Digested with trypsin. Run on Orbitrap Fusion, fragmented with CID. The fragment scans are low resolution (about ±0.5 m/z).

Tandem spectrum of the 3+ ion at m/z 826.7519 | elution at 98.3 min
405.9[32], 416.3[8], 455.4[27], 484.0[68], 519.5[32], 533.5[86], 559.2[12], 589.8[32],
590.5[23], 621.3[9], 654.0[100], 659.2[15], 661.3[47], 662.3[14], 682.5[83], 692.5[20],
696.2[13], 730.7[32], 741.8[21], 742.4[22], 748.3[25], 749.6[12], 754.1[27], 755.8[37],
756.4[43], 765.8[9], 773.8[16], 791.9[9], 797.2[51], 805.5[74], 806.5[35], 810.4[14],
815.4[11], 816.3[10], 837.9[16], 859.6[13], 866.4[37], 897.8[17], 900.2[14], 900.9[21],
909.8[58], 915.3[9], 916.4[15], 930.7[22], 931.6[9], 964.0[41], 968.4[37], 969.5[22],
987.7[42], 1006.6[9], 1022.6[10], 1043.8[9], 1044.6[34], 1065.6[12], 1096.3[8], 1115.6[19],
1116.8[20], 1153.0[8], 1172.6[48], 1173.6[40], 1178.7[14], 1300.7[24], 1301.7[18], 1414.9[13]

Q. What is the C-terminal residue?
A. That is arginine (R).

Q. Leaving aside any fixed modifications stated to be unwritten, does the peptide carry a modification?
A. Yes, record a TMT 6/10/11-plex tag on the N-terminus.

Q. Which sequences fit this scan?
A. [+229.1629]-AEEHNVGVLQGFYGSPQFNR
Confidence: 99%

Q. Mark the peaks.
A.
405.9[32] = b5(2+), 416.3[8] = ?, 455.4[27] = b6(2+), 484.0[68] = b7(2+), 519.5[32] = ?, 533.5[86] = b8(2+), 559.2[12] = b3, 589.8[32] = b9(2+),
590.5[23] = ?, 621.3[9] = ?, 654.0[100] = b10(2+), 659.2[15] = ?, 661.3[47] = y5, 662.3[14] = y5 isotope, 682.5[83] = b11(2+), 692.5[20] = ?,
696.2[13] = b4, 730.7[32] = ?, 741.8[21] = ?, 742.4[22] = ?, 748.3[25] = y6, 749.6[12] = ?, 754.1[27] = ?, 755.8[37] = b12(2+),
756.4[43] = ?, 765.8[9] = ?, 773.8[16] = ?, 791.9[9] = ?, 797.2[51] = ?, 805.5[74] = y7, 806.5[35] = y7 isotope, 810.4[14] = b5,
815.4[11] = ?, 816.3[10] = ?, 837.9[16] = b13(2+), 859.6[13] = ?, 866.4[37] = b14(2+), 897.8[17] = ?, 900.2[14] = ?, 900.9[21] = ?,
909.8[58] = b15(2+), 915.3[9] = ?, 916.4[15] = ?, 930.7[22] = ?, 931.6[9] = ?, 964.0[41] = ?, 968.4[37] = y8, 969.5[22] = y8 isotope,
987.7[42] = ?, 1006.6[9] = ?, 1022.6[10] = ?, 1043.8[9] = ?, 1044.6[34] = ?, 1065.6[12] = b8, 1096.3[8] = ?, 1115.6[19] = y9,
1116.8[20] = ?, 1153.0[8] = b19(2+), 1172.6[48] = y10, 1173.6[40] = y10 isotope, 1178.7[14] = b9, 1300.7[24] = y11, 1301.7[18] = y11 isotope, 1414.9[13] = ?

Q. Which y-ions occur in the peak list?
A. y5, y6, y7, y8, y9, y10 and y11.